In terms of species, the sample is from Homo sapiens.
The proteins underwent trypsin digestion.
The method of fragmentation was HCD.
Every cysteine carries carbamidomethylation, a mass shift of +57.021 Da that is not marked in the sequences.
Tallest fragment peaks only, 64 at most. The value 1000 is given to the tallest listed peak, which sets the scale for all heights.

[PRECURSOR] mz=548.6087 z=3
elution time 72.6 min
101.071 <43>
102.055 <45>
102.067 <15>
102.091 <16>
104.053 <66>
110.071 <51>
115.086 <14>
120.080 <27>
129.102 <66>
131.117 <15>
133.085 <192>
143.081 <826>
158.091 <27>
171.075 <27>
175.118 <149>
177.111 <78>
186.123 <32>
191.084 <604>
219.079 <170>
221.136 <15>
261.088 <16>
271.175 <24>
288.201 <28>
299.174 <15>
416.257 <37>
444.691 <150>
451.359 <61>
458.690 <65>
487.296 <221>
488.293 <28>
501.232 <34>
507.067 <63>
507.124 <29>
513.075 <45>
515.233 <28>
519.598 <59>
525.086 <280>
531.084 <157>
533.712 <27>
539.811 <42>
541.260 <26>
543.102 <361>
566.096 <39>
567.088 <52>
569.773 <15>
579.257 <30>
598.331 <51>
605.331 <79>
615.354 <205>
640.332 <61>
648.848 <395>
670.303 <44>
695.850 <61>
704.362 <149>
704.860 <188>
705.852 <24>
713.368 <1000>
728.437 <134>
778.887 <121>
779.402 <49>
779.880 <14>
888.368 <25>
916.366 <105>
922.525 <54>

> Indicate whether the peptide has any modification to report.
Negative.

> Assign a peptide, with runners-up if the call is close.
  SMESMRGHLQAQLR 99%

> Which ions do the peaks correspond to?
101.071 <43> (Q immonium)
102.055 <45> (E immonium)
102.067 <15> (unknown)
102.091 <16> (unknown)
104.053 <66> (M immonium)
110.071 <51> (H immonium)
115.086 <14> (unknown)
120.080 <27> (unknown)
129.102 <66> (unknown)
131.117 <15> (unknown)
133.085 <192> (unknown)
143.081 <826> (unknown)
158.091 <27> (y1-17)
171.075 <27> (unknown)
175.118 <149> (y1)
177.111 <78> (unknown)
186.123 <32> (unknown)
191.084 <604> (a2)
219.079 <170> (b2)
221.136 <15> (unknown)
261.088 <16> (int ME)
271.175 <24> (y2-17)
288.201 <28> (y2)
299.174 <15> (unknown)
416.257 <37> (y3)
444.691 <150> (unknown)
451.359 <61> (unknown)
458.690 <65> (b8^2)
487.296 <221> (y4)
488.293 <28> (unknown)
501.232 <34> (unknown)
507.067 <63> (unknown)
507.124 <29> (unknown)
513.075 <45> (unknown)
515.233 <28> (b9^2)
519.598 <59> (y13^3)
525.086 <280> (unknown)
531.084 <157> (unknown)
533.712 <27> (unknown)
539.811 <42> (y9^2)
541.260 <26> (unknown)
543.102 <361> (unknown)
566.096 <39> (unknown)
567.088 <52> (unknown)
569.773 <15> (unknown)
579.257 <30> (b10^2)
598.331 <51> (y5-17)
605.331 <79> (y10^2)
615.354 <205> (y5)
640.332 <61> (y11-17^2)
648.848 <395> (y11^2)
670.303 <44> (unknown)
695.850 <61> (unknown)
704.362 <149> (y12-18^2)
704.860 <188> (y12-17^2)
705.852 <24> (unknown)
713.368 <1000> (y12^2)
728.437 <134> (y6)
778.887 <121> (y13^2)
779.402 <49> (unknown)
779.880 <14> (unknown)
888.368 <25> (unknown)
916.366 <105> (b8)
922.525 <54> (y8)